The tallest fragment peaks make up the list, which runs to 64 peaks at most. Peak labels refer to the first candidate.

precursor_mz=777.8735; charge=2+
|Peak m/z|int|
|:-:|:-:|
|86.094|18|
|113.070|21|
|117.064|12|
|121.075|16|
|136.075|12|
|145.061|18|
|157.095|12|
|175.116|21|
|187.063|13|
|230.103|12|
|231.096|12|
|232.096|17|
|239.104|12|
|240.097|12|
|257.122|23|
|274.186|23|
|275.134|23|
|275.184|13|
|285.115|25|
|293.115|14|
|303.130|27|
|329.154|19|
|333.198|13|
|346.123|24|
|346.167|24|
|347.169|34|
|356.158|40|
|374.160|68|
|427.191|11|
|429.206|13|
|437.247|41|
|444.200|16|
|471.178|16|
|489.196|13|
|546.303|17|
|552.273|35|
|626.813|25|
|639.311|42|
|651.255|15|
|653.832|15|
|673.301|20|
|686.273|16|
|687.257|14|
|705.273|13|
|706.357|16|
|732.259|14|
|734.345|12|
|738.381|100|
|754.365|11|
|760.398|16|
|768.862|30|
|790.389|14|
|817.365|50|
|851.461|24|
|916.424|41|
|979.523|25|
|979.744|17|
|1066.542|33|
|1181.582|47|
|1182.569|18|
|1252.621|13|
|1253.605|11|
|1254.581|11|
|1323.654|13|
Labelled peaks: 175.116 y1 | 274.186 y2 | 437.247 y3 | 552.273 y4 | 639.311 y5 | 738.381 y6 | 851.461 y7 | 979.523 y8 | 1066.542 y9 | 1181.582 y10 | 1252.621 y11 | 626.813 y11^2+ | 1323.654 y12 | 734.345 y14^2+ | 145.061 b2 | 232.096 b3 | 303.130 b4 | 374.160 b5 | 489.196 b6 | 817.365 b9 | 916.424 b10 | 285.115 b4-H2O | 356.158 b5-H2O | 471.178 b6-H2O | 686.273 b8-H2O | 687.257 b8-NH3 | 117.064 a2 | 275.134 a4 | 768.862 precursor-H2O^2+ | 86.094 L/I immonium | 136.075 Y immonium
Candidate: SGSAADSQIVSDYVR
Match confidence: confident, 99%
PTMs: none | Elemental formula: C64H103N19O26 | Precursor mass error: +0.2 ppm | Bonds covered: 14 of 14 | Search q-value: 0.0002 | Protein match: Proteasome subunit beta (L484_019878, W9S9W3) | Neutral mass: 1553.732 Da

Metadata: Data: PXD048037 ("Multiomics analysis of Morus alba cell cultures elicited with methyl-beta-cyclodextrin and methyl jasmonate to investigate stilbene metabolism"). This one is from Morus alba. Conditions of this sample: material: suspension culture cells; extract: total protein, phenol extraction, tryptic digest. The proteins were cleaved with trypsin. Measured on 6550 iFunnel Q-TOF LC/MS (CID).